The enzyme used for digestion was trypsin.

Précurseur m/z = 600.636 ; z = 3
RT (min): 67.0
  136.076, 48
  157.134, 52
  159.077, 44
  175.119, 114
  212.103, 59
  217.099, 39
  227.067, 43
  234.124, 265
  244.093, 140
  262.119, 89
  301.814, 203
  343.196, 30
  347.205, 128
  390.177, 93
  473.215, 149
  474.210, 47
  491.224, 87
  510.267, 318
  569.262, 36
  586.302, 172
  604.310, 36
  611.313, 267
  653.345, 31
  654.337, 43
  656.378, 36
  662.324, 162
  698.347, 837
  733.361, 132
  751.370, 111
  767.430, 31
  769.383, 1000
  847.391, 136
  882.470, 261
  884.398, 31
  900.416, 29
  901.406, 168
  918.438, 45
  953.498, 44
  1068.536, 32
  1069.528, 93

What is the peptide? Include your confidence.
NFQTIQDALASTYTAR 0.99

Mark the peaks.
136.076 Imm-Y, 159.077 int AS, 175.119 y1, 234.124 a2, 244.093 int QD, 262.119 b2, 343.196 int QTI, 347.205 y3, 390.177 b3, 473.215 b4-H2O, 491.224 b4, 510.267 y4, 586.302 b5-H2O, 604.310 b5, 611.313 y5, 698.347 y6, 751.370 y7-H2O, 769.383 y7, 847.391 b7, 882.470 y8, 900.416 b8-H2O, 901.406 b8-NH3, 918.438 b8, 953.498 y9, 1068.536 y10

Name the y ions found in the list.
y1, y3, y4, y5, y6, y7, y8, y9 and y10.

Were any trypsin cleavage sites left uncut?
No missed cleavages.

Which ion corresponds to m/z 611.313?
The signal at m/z 611.313 corresponds to y5, namely the last 5 residues (TYTAR), charge 1+.